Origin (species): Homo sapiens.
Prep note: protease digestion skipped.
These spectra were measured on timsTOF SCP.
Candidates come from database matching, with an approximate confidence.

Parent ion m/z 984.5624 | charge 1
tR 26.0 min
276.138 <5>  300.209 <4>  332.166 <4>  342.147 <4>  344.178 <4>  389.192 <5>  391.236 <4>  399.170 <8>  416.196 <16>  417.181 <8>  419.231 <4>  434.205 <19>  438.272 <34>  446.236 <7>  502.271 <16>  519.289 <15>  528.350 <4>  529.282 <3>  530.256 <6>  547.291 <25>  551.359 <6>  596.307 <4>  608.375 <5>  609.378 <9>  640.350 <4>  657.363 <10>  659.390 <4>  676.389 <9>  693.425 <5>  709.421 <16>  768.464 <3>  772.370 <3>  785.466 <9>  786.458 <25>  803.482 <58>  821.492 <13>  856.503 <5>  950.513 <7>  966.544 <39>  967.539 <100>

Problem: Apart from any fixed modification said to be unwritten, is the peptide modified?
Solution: No reportable modification.

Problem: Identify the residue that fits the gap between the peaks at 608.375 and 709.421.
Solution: Spacing 101.046 -> threonine (T), residue mass 101.048.

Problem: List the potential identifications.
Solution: QFTGIKKY - high

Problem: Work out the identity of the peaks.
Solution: 276.138 (b2); 416.196 (b4-18); 417.181 (b4-17); 419.231 (FTGI internal); 434.205 (b4); 438.272 (y3); 519.289 (a5); 529.282 (b5-18); 530.256 (b5-17); 547.291 (b5); 551.359 (y4); 608.375 (y5); 657.363 (b6-18); 709.421 (y6); 785.466 (b7-18); 786.458 (b7-17); 803.482 (b7); 856.503 (y7); 966.544 (parent-18); 967.539 (parent-17)